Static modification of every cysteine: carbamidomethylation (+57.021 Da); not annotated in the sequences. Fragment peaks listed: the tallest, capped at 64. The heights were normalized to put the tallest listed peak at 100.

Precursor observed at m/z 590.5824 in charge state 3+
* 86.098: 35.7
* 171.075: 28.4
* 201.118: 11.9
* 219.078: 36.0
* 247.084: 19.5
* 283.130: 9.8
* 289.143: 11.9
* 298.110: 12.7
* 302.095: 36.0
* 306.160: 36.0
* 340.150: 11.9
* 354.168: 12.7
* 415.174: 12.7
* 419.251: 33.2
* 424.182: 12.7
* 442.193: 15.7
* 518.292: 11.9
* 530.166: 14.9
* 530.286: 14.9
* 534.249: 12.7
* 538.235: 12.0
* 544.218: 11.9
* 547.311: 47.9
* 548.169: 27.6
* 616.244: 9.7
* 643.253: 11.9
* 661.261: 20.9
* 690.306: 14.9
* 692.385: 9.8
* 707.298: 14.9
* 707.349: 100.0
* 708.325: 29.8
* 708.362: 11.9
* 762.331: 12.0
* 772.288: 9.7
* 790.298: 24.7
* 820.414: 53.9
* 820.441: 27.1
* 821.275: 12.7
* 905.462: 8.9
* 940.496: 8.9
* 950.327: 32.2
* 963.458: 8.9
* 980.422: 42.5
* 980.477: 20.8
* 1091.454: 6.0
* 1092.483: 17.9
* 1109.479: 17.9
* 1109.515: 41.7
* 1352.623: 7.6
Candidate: DMGEDLECLCQIMR (confidence 99%)
Modifications: only the fixed ones
Calculated monoisotopic mass: 1768.7252 Da
Precursor mass error: +0.1 ppm
Explained intensity: 42%
Bond coverage: 9 of 13
Source protein: Eukaryotic translation initiation factor 4 gamma 2 (EIF4G2, P78344)
Protein positions: 246-259
Organism: Homo sapiens
Observed mass: 1768.725 Da
Order taken from the database: D1-M2, G3-D5, M13-R14
Peak labels: 86.098 = imm(L/I), 219.078 = a2, 306.160 = y2, 354.168 = y5²⁺, 419.251 = y3, 530.286 = y4-NH3, 547.311 = y4, 548.169 = b5, 661.261 = b6, 690.306 = y5-NH3, 762.331 = y12²⁺, 772.288 = b7-H2O, 790.298 = b7, 820.414 = y6, 950.327 = b8, 1092.483 = y8-NH3, 1109.479 = y8

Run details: Sample species: Homo sapiens. Experimental condition: material: induced pluripotent stem cells; strain: 32R1-P32. Proteins were subjected to digestion with trypsin. Spectra were acquired on TripleTOF 5600.